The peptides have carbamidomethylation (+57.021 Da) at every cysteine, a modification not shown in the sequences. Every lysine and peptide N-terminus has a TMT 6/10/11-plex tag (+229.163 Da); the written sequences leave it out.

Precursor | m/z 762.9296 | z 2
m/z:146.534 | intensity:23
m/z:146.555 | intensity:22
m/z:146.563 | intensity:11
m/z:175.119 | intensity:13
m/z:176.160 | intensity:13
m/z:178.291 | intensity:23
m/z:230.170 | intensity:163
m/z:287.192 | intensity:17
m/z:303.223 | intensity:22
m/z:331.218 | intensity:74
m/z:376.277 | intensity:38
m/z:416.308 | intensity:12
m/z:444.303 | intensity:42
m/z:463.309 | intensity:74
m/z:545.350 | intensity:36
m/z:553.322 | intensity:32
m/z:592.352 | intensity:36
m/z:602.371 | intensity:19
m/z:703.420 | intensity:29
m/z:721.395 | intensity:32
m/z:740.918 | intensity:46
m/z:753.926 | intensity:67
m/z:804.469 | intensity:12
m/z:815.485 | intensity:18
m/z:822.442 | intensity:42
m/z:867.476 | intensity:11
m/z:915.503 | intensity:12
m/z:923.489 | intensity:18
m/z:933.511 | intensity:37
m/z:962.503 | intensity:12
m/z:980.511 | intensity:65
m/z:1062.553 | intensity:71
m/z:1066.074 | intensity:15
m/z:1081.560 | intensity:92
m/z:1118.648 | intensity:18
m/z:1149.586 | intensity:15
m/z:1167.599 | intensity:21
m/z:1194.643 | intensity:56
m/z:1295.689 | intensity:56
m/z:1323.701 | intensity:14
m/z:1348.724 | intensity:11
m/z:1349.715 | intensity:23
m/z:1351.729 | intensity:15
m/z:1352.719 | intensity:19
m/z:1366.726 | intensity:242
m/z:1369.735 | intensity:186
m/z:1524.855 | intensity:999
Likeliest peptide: TLTGTTEESK
Assignment confidence: 99%
Other possibilities: none found
Chemical formula: C59[13C]8H115N13[15N]2O24
Monoisotopic mass: 1523.8448 Da
Mass error: -0.1 ppm
Matched intensity: 71%
Bond coverage: 9 of 9
Species: Mus musculus
Order not fixed by the main ion series: none
Assignments: tag ion = 230.17, a1 = 303.22, b1 = 331.22, y1 = 376.28, a2 = 416.31, b2 = 444.30, y2 = 463.31, b3 = 545.35, y3 = 592.35, b4 = 602.37, b5 = 703.42, y4 = 721.40, precursor-H2O++ = 753.93, b6 = 804.47, y5 = 822.44, b7-H2O = 915.50, y6 = 923.49, b7 = 933.51, y7-H2O = 962.50, y7 = 980.51, b8 = 1062.55, y8 = 1081.56, b9 = 1149.59, y9 = 1194.64, precursor = 1524.86

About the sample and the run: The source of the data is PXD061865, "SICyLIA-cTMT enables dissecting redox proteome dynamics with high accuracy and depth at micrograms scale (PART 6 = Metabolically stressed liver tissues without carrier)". Sample organism: Mus musculus. This study develops SICyLIA-TMT, which labels reduced and reversibly oxidized cysteines with light and heavy iodoacetamide and multiplexes samples with TMT, to quantify cysteine oxidation and protein levels together. This part measures liver tissue from leptin-deficient obese ob/ob mice and lean wild-type mice without a carrier channel, with all samples mixed in one TMT set. Sample conditions: strain: C57BL/6J background; material: liver; tmt channels: wild type and ob/ob mouse livers. Digestion was done with trypsin. Instrument of acquisition: Orbitrap Fusion Lumos. Fragment m/z values are singly charged equivalents where a charge could be assigned, and as recorded otherwise.